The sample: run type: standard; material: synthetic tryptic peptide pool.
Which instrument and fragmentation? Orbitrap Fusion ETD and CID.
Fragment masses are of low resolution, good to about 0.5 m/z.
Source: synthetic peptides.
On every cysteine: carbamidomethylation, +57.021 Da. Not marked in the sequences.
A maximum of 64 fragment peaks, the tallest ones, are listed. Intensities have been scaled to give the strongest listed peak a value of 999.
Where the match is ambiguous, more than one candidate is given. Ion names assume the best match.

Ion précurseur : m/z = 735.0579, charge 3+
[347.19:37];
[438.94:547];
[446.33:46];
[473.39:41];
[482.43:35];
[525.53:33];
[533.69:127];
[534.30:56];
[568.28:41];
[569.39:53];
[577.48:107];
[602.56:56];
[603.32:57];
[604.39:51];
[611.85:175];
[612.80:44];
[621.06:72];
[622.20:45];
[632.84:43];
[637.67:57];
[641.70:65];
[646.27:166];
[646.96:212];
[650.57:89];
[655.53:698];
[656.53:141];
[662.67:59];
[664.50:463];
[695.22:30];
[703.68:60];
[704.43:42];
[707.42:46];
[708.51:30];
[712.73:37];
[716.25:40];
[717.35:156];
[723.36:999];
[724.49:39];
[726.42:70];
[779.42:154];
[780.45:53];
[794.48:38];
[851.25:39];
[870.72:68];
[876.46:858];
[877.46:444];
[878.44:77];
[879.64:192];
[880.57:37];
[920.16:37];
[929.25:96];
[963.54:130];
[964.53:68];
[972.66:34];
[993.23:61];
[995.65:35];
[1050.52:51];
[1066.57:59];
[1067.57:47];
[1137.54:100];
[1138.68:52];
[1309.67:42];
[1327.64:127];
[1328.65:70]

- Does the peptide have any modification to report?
  None.

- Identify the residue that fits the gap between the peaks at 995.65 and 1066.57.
  The distance between the peaks is 70.92, which fits the residue mass of alanine (A), 71.04.

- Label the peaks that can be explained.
  779.42: y7, 876.46: y8, 438.94: y8 2+, 963.54: y9, 1050.52: y10, 1137.54: y11, 569.39: y11 2+, 794.48: y15 2+, 879.64: y17 2+, 929.25: y18 2+, 993.23: y19 2+, 347.19: b3, 995.65: b9, 1066.57: b10, 533.69: b10 2+, 577.48: b11 2+, 1327.64: b13, 664.50: b13 2+, 972.66: b19 2+, 611.85: b12-H2O 2+, 1309.67: b13-H2O, 655.53: b13-H2O 2+, 717.35: a7, 780.45: y7 M+1, 877.46: y8 M+1, 964.53: y9 M+1, 1067.57: b10 M+1, 1138.68: y11 M+1, 1328.65: b13 M+1

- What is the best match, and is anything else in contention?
  FAQVGLEHLASSSPPAFGFLK
How sure: almost certain, 99%

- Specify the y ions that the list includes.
  y7, y8, y9, y10, y11, y15, y17, y18 and y19.

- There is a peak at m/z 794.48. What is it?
  Peak at m/z 794.48, assigned y15 2+: the last 15 residues (EHLASSSPPAFGFLK), charge 2+.

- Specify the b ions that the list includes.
  b3, b9, b10, b11, b13 and b19.